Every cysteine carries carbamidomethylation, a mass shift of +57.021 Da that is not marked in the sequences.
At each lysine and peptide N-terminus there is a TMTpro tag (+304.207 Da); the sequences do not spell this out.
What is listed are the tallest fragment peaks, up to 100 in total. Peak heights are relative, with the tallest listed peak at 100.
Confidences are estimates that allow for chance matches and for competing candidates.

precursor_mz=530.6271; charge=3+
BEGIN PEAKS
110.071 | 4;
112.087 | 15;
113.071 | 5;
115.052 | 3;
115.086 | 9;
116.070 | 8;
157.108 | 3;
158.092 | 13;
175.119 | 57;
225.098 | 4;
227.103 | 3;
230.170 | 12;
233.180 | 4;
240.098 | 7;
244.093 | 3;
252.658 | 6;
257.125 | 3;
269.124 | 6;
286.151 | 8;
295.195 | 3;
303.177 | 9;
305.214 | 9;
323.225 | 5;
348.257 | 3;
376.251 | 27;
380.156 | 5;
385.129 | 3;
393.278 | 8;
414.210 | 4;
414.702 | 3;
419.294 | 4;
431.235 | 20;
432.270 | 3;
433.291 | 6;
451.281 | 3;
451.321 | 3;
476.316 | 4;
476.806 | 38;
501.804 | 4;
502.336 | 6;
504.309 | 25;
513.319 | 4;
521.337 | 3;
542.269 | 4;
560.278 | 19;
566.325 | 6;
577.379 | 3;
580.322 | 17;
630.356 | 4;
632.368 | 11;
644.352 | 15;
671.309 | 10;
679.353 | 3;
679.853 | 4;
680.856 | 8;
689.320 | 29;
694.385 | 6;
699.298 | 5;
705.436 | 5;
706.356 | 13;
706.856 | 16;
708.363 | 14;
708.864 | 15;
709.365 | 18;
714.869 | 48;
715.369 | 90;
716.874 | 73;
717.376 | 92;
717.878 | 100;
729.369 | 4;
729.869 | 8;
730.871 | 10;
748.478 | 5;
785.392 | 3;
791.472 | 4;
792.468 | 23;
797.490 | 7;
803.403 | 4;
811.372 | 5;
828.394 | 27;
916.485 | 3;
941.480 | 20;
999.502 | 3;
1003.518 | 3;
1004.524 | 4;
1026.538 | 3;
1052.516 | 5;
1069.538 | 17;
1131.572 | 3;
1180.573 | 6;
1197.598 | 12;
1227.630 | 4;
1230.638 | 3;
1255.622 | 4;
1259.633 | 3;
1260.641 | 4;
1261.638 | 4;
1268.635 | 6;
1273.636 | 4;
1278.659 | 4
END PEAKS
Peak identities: y1 +R 175.119; y2 +Q 303.177; y3 +Q 431.235; y4 +E 560.278; y5 +E 689.320; b1 +A 376.251; b2 +Q 504.309; b3 +Q 632.368; b5++ +LR 451.281; b7++ +EE 580.322; b8++ +Q 644.352; y1-H2O 157.108; y1-NH3 158.092; y2-NH3 286.151; y3-NH3 414.210; y4-H2O 542.269; y5-H2O 671.309; y6-NH3 828.394; y6-NH3++ 414.702; y7-NH3 941.480; y8-NH3 1069.538; y9-NH3 1197.598; a1 348.257; a2 476.316; imm. R-NH3 112.087; tag ion 305.214
Candidate sequences: {"AQQLREEQQR": "very high"}
Molecular formula: C59[13C]7H113N21[15N]2O22 | Monoisotopic mass: 1588.8606 Da | Explained intensity: 31% | Species: Homo sapiens | Observed mass: 1588.859 Da

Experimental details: Species: Homo sapiens. Proteins were cut into peptides with trypsin. Fragmentation: HCD; instrument: Orbitrap Exploris 480.